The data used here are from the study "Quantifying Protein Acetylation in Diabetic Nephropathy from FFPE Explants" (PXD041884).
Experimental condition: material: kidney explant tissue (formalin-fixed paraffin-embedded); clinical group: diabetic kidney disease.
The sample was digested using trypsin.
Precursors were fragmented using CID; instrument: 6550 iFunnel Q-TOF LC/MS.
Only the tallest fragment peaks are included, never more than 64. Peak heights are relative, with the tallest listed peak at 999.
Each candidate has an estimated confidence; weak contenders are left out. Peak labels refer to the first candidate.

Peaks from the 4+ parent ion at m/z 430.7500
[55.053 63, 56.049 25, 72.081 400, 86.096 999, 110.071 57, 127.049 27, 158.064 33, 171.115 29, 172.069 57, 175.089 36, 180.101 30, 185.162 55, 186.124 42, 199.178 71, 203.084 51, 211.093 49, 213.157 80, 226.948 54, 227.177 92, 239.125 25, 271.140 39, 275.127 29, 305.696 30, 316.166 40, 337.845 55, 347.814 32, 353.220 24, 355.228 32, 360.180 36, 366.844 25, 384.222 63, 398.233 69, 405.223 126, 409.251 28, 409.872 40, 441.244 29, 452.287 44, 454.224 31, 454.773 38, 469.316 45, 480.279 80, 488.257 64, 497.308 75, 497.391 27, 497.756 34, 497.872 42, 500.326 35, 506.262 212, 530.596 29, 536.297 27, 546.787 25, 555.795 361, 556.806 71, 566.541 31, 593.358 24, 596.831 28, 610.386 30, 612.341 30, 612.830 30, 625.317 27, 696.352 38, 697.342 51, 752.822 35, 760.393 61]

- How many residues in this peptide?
  Residue count: 16.

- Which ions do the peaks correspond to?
  m/z 72.08: imm. V
m/z 86.10: imm. L/I
m/z 110.07: imm. H
m/z 175.09: int VC-CO
m/z 185.16: int VL-CO
m/z 186.12: y2-H2O
m/z 199.18: a2
m/z 203.08: int VC
m/z 213.16: int VL
m/z 227.18: b2
m/z 271.14: int GNV
m/z 316.17: int LVC
m/z 337.85: y9+++
m/z 384.22: int LGNV
m/z 398.23: b4
m/z 405.22: y7++
m/z 480.28: b5-NH3
m/z 488.26: y4
m/z 497.31: b5
m/z 497.76: y9-NH3++
m/z 506.26: y9++
m/z 536.30: y15+++
m/z 555.80: y10++
m/z 593.36: b6-NH3
m/z 610.39: b6
m/z 612.34: y11++
m/z 625.32: y5
m/z 696.35: y6

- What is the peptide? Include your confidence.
  LLGNVLVCVLAHHFGK
Assignment confidence: 99%

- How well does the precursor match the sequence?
  Calc. m/z 430.7486, error +3.2 ppm.

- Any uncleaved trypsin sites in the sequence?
  Missed cleavages: none.